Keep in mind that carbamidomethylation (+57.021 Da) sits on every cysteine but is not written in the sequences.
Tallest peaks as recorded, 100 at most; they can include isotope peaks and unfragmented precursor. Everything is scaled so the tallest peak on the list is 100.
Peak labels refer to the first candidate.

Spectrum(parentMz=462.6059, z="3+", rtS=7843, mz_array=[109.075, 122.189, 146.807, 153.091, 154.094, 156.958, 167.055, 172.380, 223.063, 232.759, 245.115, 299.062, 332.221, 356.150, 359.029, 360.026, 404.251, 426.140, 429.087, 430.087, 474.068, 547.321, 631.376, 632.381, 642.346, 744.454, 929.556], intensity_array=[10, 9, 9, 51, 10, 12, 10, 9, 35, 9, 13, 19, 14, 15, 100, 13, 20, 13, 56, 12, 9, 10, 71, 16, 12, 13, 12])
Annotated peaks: 404.251 y(4), 631.376 y(7), 744.454 y(8), 642.346 b(6), 632.381 y(7) isotope
Possible identities:
* SALEQLLGAVGSLK 0.60
Neutral mass: 1384.796 Da

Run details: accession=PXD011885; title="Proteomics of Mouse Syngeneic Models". Species of origin: Mus musculus. Sample details: strain: CT26; tumor type: colorectal cancer; extract: membrane-enriched fraction. Digestion enzyme: trypsin. Setup: Q Exactive, HCD.